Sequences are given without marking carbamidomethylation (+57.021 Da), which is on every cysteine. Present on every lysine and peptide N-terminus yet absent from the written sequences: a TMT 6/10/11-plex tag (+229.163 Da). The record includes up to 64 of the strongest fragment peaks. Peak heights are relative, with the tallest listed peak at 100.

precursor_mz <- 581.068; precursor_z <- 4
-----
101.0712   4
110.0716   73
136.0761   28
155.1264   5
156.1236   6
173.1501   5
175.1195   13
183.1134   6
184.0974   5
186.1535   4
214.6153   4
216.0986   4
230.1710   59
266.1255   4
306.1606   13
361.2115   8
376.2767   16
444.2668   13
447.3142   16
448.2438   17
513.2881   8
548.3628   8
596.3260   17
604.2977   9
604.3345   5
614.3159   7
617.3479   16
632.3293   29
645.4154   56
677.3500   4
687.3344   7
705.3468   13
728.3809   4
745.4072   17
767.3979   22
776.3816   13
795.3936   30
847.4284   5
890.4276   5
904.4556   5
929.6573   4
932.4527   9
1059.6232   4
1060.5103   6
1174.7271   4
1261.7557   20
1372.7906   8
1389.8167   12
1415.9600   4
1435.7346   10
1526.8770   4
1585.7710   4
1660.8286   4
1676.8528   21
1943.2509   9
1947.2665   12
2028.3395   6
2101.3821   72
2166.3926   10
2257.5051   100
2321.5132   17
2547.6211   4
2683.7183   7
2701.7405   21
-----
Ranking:
- MSPSYHQSKGDPTAK - 0.99
Calculated monoisotopic mass: 2320.2454 Da
Explained intensity: 51%
Backbone bonds with an ion: 11 of 14
Protein match: Vacuolar protein sorting-associated protein 8 homolog (VPS8, Q8N3P4)
Position in protein: 1337-1351
Measured neutral mass: 2320.243 Da
Order not fixed by the main ion series: P3-S4, K9-D11
Assignments:
376.2767,y1
447.3142,y2
548.3628,y3
645.4154,y4
1174.7271,y7
1261.7557,y8
1389.8167,y9
1526.8770,y10
361.2115,b1
448.2438,b2
632.3293,b4
795.3936,b5
932.4527,b6
1060.5103,b7
1676.8528,b11
1372.7906,y9-NH3
614.3159,b4-H2O
604.3345,a4
767.3979,a5
904.4556,a6
617.3479,int. SKGD
101.0712,imm. Q
110.0716,imm. H
136.0761,imm. Y
230.1710,tag ion

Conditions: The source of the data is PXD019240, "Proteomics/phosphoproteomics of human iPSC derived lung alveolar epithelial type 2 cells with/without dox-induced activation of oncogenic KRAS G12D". Species sampled: Homo sapiens. Experimental condition: strain: iPSC line with NKX2-1 GFP and SFTPC tdTomato reporters; material: iPSC-derived alveolar epithelial type 2 cells; genotype: doxycycline-inducible KRAS G12D in AAVS1; extract: whole proteome; tmt mix: doxycycline vs vehicle. The digest was prepared with trypsin. Measured on Q Exactive HF-X. The peak lists were processed by MaxQuant, which moves fragments of known charge to their 1+ m/z.